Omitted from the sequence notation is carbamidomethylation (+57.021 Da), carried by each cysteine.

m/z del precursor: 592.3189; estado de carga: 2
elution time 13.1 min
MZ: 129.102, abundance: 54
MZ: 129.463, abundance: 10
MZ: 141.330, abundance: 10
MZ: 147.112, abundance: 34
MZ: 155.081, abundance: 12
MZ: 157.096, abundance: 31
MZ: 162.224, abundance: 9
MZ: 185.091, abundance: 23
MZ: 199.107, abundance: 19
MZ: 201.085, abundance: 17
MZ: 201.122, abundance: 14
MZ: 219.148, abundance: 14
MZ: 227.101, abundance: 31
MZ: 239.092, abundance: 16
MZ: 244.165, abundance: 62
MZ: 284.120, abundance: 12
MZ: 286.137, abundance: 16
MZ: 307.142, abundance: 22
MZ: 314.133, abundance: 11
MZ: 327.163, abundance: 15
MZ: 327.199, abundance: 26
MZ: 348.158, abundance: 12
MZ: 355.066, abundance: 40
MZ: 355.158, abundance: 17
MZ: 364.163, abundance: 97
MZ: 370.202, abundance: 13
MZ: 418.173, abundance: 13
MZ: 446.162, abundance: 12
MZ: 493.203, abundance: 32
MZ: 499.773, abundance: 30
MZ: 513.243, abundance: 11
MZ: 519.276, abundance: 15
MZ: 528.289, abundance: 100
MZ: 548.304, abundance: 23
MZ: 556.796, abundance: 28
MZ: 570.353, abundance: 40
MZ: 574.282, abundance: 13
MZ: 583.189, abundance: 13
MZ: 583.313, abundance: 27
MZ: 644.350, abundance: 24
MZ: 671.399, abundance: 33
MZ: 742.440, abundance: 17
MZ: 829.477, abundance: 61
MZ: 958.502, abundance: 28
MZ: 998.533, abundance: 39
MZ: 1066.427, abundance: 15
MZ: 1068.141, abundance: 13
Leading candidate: AGPESATPTKPK
Confidence: high
Runners-up: -
Mods: none
Chemical formula: C51H86N14O18
Error: -1.0 ppm
Explained intensity: 47%
Order not fixed by the main ion series: P8-K10
Labelled peaks: 129.10 -> y1-H2O; 147.11 -> y1; 244.17 -> y2; 284.12 -> internal-GPE; 314.13 -> internal-PES; 327.16 -> a4; 327.20 -> y6-H2O++; 355.16 -> b4; 519.28 -> b11++; 528.29 -> y10++; 556.80 -> y11++; 570.35 -> y5; 583.31 -> precursor-H2O++; 671.40 -> y6; 742.44 -> y7; 829.48 -> y8; 958.50 -> y9

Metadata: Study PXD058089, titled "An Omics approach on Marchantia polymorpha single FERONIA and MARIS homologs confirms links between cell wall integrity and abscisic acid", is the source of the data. Sample origin: Marchantia polymorpha. Sample details: run type: fraction series; material: thallus with rhizoids; pooled conditions: Tak-1, Tak-2, Mpfer-1, Mpmri-1; extract: strong cation exchange fractionation; fraction: SCX fraction 5. The proteins had been digested by trypsin. MS instrument: Q Exactive Plus | fragmentation: HCD.